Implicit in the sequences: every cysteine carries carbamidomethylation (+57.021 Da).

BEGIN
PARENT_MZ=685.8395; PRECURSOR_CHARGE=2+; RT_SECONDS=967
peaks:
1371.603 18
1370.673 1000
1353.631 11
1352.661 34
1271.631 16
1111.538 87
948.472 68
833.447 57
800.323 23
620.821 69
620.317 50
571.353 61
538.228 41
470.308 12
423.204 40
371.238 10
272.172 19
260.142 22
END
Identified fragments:
| m/z | ion |
|---|---|
| 260.14 | b2 |
| 272.17 | y2 |
| 371.24 | y3 |
| 423.20 | b3 |
| 470.31 | y4 |
| 538.23 | b4 |
| 571.35 | y5 |
| 620.32 | y10^2+ |
| 620.82 | y10^2+ isotope |
| 800.32 | b6 |
| 833.45 | y7 |
| 948.47 | y8 |
| 1111.54 | y9 |
| 1370.67 | precursor |
Proposed sequence: MKYDFDTVVPR
Chance of being right: 99%
Competing matches: none found
Modified residues: none
Calculated mass: 1369.6700 Da
Precursor mass error: -4.1 ppm
Share of listed intensity explained: 95%
Protein's organism: Akkermansia muciniphila

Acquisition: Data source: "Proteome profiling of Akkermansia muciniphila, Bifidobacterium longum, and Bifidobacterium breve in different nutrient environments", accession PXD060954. Sample: Akkermansia muciniphila ATCC BAA-835. The sample: strain: ATCC BAA-835; treatment: monoculture; medium: BHI base medium; material: cell pellet; time: 24 h. Protease: trypsin. MS/MS acquired on timsTOF Pro.